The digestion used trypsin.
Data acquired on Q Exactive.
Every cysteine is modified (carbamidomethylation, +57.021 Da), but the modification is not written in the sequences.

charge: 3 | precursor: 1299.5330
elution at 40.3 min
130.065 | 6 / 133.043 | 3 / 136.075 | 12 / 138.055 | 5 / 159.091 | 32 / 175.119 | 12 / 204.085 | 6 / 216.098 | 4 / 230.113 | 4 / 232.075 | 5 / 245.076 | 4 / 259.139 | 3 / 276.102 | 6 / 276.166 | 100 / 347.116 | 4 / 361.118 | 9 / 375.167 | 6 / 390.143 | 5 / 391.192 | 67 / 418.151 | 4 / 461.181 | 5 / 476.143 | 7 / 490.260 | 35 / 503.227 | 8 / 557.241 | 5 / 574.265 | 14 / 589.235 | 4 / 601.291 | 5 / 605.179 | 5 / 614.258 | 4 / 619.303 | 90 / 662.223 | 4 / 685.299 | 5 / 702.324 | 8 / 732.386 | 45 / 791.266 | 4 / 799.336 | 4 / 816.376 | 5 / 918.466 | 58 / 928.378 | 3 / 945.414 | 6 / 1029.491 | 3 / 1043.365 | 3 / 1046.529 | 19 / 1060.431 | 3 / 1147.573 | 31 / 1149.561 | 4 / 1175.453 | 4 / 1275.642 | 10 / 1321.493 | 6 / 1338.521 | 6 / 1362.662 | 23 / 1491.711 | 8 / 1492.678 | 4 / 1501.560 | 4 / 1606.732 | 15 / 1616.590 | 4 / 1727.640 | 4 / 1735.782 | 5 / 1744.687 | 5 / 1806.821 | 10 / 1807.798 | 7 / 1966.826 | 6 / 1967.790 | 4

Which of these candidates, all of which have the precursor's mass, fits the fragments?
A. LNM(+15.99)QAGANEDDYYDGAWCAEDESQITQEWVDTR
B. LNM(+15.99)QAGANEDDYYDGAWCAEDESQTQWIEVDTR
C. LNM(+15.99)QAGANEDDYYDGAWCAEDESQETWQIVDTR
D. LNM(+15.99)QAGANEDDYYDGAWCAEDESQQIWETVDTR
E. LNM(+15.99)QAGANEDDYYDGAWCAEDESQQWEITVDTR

Choice B (LNM(+15.99)QAGANEDDYYDGAWCAEDESQTQWIEVDTR). Matched ions (b and y): 24 for A, 28 for B, 24 for C, 24 for D and 24 for E.

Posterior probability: 99%
Fragment annotation:
y(1): 175.12
y(2): 276.17
y(3): 391.19
y(4): 490.26
y(5): 619.30
y(6): 732.39
y(7): 918.47
y(8): 1046.53
y(9): 1147.57
y(10): 1275.64
y(11): 1362.66
y(12): 1491.71
y(13): 1606.73
y(14): 1735.78
y(15): 1806.82
y(16): 1966.83
b(3): 375.17
b(4): 503.23
b(5): 574.27
b(7): 702.32
b(8): 816.38
b(9): 945.41
b(10): 1060.43
b(11): 1175.45
b(12): 1338.52
b(13): 1501.56
b(14): 1616.59
b(16): 1744.69
y(2)-NH3: 259.14
y(5)-H2O: 601.29
y(8)-NH3: 1029.49
b(5)-NH3: 557.24
b(6)-NH3: 614.26
b(7)-NH3: 685.30
b(8)-NH3: 799.34
b(9)-NH3: 928.38
b(12)-NH3: 1321.49
b(16)-NH3: 1727.64
internal SQ: 216.10
internal QT: 230.11
internal CA: 232.08
internal ED: 245.08
internal M(+15.99)Q: 276.10
internal WC: 347.12
internal CAE: 361.12
internal NM(+15.99)Q: 390.14
internal AWC: 418.15
internal NM(+15.99)QA: 461.18
internal CAED: 476.14
Imm-C(cam): 133.04
Imm-Y: 136.08
Imm-W: 159.09